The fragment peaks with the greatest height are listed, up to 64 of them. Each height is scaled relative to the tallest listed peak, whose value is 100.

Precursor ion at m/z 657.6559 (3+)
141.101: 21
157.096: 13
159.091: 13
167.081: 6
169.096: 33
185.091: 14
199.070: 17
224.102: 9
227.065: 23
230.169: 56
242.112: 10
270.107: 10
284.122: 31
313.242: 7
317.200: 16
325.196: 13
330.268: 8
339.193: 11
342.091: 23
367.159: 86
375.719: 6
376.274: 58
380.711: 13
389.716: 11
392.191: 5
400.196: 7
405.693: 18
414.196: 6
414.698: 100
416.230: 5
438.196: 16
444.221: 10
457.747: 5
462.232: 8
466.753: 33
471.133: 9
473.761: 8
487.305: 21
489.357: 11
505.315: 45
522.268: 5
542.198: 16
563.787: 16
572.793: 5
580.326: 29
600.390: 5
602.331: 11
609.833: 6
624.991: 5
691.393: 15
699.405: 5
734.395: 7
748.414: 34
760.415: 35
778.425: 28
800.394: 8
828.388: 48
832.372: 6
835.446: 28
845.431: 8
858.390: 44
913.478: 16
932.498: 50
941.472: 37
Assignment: (ac)-S(ph)DDEK(tmt)LPSGWEK(tmt) [99%]
Modifications: acetylation on the N-terminus, phosphorylation on S1, a TMT 6/10/11-plex tag on K5 and a TMT 6/10/11-plex tag on K12 | Elemental formula: C78[13C]8H134N17[15N]2O31P | Precursor error: +1.0 ppm | Matched intensity: 52% | Bonds covered: 6 of 11 | Organism: Danio rerio | Order not fixed by the main ion series: S1-L6
Peak assignments:
141.101: 21 [n/a]
157.096: 13 [int PS-CO]
159.091: 13 [immonium W]
167.081: 6 [int PS-H2O]
169.096: 33 [n/a]
185.091: 14 [int PS]
199.070: 17 [n/a]
224.102: 9 [int PSG-H2O]
227.065: 23 [b2-H3PO4]
230.169: 56 [whole tag]
242.112: 10 [int PSG]
270.107: 10 [n/a]
284.122: 31 [n/a]
313.242: 7 [n/a]
317.200: 16 [n/a]
325.196: 13 [n/a]
330.268: 8 [n/a]
339.193: 11 [n/a]
342.091: 23 [b3-H3PO4]
367.159: 86 [n/a]
375.719: 6 [n/a]
376.274: 58 [y1]
380.711: 13 [n/a]
389.716: 11 [n/a]
392.191: 5 [n/a]
400.196: 7 [n/a]
405.693: 18 [n/a]
414.196: 6 [n/a]
414.698: 100 [b5-H3PO4 2+]
416.230: 5 [n/a]
438.196: 16 [n/a]
444.221: 10 [n/a]
457.747: 5 [y6-H2O 2+]
462.232: 8 [n/a]
466.753: 33 [y6 2+]
471.133: 9 [b4-H3PO4]
473.761: 8 [n/a]
487.305: 21 [y2-H2O]
489.357: 11 [n/a]
505.315: 45 [y2]
522.268: 5 [n/a]
542.198: 16 [n/a]
563.787: 16 [n/a]
572.793: 5 [n/a]
580.326: 29 [n/a]
600.390: 5 [int EK(tmt)L]
602.331: 11 [int DEK(tmt)]
609.833: 6 [n/a]
624.991: 5 [prec-H3PO4 3+]
691.393: 15 [y3]
699.405: 5 [n/a]
734.395: 7 [n/a]
748.414: 34 [y4]
760.415: 35 [n/a]
778.425: 28 [n/a]
800.394: 8 [n/a]
828.388: 48 [b5-H3PO4]
832.372: 6 [n/a]
835.446: 28 [y5]
845.431: 8 [n/a]
858.390: 44 [n/a]
913.478: 16 [n/a]
932.498: 50 [y6]
941.472: 37 [b6-H3PO4]

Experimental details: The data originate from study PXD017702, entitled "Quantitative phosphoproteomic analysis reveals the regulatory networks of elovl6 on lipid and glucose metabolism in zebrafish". The sample derives from Danio rerio. Experimental condition: material: liver; extract: IMAC phosphopeptide enrichment; tmt mix: wild type and elovl6 knockout livers. Enzyme used for proteolysis: trypsin. Spectra were acquired by HCD fragmentation; the instrument was Q Exactive Plus.